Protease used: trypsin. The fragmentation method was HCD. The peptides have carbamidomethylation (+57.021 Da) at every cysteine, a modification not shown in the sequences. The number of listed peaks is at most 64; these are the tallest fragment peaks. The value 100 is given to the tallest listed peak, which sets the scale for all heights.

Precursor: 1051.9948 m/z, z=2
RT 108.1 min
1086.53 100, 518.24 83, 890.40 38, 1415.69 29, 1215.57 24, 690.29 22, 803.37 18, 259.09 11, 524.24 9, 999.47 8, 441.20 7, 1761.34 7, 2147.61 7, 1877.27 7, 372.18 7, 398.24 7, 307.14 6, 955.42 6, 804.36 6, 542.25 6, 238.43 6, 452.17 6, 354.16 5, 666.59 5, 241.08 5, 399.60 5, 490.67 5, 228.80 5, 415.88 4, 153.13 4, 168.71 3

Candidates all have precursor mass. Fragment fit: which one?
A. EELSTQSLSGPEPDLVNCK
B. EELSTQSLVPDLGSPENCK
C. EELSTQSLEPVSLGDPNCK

Final answer: C, EELSTQSLEPVSLGDPNCK. Count of matched b and y ions: 5 for A, 5 for B and 10 for C.

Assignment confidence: 99%
Ion assignments: b2-H2O 241.08; b2 259.09; y2 307.14; b3-H2O 354.16; b3 372.18; b4-H2O 441.20; y4 518.24; b5-H2O 542.25; y6 690.29; y7 803.37; y8 890.40; b9-H2O 999.47; y10 1086.53; y11 1215.57; y13 1415.69